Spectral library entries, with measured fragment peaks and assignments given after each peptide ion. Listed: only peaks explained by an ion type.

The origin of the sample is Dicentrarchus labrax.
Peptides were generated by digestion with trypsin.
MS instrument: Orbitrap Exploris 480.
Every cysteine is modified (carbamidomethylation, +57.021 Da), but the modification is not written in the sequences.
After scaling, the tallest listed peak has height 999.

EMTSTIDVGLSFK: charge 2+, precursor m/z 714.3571
120.081 -- 768 "F immonium"
129.102 -- 999 "y(1)-H2O"
130.086 -- 190 "y(1)-NH3"
147.113 -- 539 "y(1)"
233.096 -- 789 "a(2)"
243.080 -- 145 "b(2)-H2O"
261.090 -- 293 "b(2)"
272.125 -- 114 "internal DVG"
294.183 -- 111 "y(2)"
344.127 -- 312 "b(3)-H2O"
381.214 -- 262 "y(3)"
551.318 -- 383 "y(5)"
650.393 -- 436 "y(6)"
765.414 -- 678 "y(7)"
878.502 -- 467 "y(8)"
979.549 -- 368 "y(9)"
1066.578 -- 372 "y(10)"
1167.624 -- 363 "y(11)"
Confidence: almost certain